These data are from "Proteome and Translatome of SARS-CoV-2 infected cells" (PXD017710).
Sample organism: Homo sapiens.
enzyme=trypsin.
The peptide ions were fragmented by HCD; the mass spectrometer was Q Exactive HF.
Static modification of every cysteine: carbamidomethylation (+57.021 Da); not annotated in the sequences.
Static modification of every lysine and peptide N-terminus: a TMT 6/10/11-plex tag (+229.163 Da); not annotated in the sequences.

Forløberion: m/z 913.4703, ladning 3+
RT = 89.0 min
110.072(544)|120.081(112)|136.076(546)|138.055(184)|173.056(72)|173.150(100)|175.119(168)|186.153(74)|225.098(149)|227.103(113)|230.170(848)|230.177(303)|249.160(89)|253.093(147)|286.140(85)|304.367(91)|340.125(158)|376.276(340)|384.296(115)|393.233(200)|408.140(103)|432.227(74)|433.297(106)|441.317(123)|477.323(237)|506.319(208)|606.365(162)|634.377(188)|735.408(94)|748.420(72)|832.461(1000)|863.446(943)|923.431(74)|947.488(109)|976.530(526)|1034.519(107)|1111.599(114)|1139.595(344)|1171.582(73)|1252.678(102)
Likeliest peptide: YLQNDLYITVDHSDPEETK (confident)
Calculated mass: 2737.3852 Da | Precursor error: +1.4 ppm | Bond coverage: 16 of 18 | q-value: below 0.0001 | Precursor neutral mass: 2737.389 Da | Order not shown by the fragments: T9-D11
Peak labels: 110.072 (imm. H); 136.076 (imm. Y); 225.098 (internal HS); 227.103 (internal PE); 230.170 (cleaved tag); 253.093 (internal DH); 340.125 (internal DHS); 376.276 (y1); 393.233 (b1); 477.323 (y2); 506.319 (b2); 606.365 (y3); 634.377 (b3); 735.408 (y4); 748.420 (b4); 832.461 (y5); 863.446 (b5); 947.488 (y6); 976.530 (b6); 1034.519 (y7); 1111.599 (a7); 1139.595 (b7); 1171.582 (y8); 1252.678 (b8)